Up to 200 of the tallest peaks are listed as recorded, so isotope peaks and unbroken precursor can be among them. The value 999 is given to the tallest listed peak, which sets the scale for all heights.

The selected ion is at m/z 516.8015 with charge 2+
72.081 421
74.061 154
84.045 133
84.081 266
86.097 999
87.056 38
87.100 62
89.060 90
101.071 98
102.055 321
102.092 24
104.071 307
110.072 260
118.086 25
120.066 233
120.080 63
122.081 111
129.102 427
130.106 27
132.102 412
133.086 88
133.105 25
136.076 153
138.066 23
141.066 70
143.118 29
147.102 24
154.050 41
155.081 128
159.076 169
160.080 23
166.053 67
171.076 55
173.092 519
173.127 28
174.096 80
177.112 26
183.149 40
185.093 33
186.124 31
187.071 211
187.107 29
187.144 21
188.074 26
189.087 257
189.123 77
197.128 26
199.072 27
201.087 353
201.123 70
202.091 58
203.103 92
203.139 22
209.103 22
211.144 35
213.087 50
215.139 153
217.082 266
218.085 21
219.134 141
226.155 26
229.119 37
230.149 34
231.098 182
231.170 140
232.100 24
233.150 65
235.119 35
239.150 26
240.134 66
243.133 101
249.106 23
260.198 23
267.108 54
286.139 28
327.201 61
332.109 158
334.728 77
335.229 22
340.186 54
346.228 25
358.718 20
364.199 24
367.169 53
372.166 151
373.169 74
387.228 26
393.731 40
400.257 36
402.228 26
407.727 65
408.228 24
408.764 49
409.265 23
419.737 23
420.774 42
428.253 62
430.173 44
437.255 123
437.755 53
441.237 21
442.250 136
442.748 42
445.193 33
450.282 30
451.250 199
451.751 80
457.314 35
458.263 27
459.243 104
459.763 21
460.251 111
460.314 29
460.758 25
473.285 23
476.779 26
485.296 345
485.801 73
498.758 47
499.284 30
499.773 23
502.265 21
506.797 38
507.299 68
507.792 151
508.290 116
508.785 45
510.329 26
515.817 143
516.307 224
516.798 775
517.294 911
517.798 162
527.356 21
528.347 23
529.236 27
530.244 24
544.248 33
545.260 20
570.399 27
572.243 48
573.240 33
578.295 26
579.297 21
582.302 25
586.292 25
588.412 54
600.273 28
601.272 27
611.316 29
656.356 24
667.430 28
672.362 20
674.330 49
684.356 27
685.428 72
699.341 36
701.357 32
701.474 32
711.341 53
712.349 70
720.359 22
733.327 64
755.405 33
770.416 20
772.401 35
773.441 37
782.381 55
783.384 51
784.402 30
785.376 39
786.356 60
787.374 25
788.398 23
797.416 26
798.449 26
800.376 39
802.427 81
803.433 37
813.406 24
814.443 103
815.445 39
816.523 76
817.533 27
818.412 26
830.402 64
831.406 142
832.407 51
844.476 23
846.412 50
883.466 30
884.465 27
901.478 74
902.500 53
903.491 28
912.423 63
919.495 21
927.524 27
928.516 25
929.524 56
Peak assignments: {"72.08": "imm V", "74.06": "imm T", "84.05": "imm E-H2O", "84.08": "imm K-NH3", "86.10": "imm L/I", "87.10": "imm L/I isotope", "102.06": "imm E", "132.10": "y1", "133.11": "y1 isotope", "189.09": "a2", "199.07": "b2-H2O", "217.08": "b2", "218.09": "b2 isotope", "231.17": "y2", "332.11": "b3", "400.26": "y7-NH3²⁺", "408.76": "y7²⁺", "409.27": "y7²⁺ isotope", "442.25": "b8-H2O²⁺", "442.75": "b8-H2O²⁺ isotope", "445.19": "b4", "451.25": "b8²⁺", "451.75": "b8²⁺ isotope", "457.31": "internal-KTKV", "458.26": "internal-DLKT", "460.31": "y4", "473.29": "y8²⁺", "507.79": "prec-H2O²⁺", "508.29": "prec-H2O²⁺ isotope", "516.80": "prec²⁺", "570.40": "y5-H2O", "588.41": "y5", "674.33": "b6", "802.43": "b7", "803.43": "b7 isotope", "816.52": "y7", "817.53": "y7 isotope"}
Peptide candidates:
1. SEDLKTKVL (98%)
Mods: none; Formula: C45H81N11O16; Theoretical neutral mass: 1031.5863 Da; Precursor error: +2.1 ppm; Explained intensity: 34%; Cleavages seen: 8 of 8; Protein match: Exocyst complex component 3 (EXOC3, O60645); Position in protein: 443-451; Taxon: Homo sapiens; Neutral mass: 1031.588 Da; Order not shown by the fragments: none
Likely co-fragmented peptide: AEYAHPLET, 2+, precursor 515.75. Ions: y1 120.07, b2 201.09, y2 249.11, y4 459.24, b5 572.24, b7 782.38, y7 830.40

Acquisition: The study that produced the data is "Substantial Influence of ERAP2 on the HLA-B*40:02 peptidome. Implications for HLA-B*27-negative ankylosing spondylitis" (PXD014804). The sample comes from Homo sapiens. Experimental condition: strain: HMy2.C1R transfected with HLA-B*40:02; material: B lymphoblastoid cells; extract: HLA class I-bound peptides (W6/32 immunoaffinity, acid elution). These are peptides measured without any protease digest. Spectra were acquired by HCD fragmentation; the instrument was Q Exactive.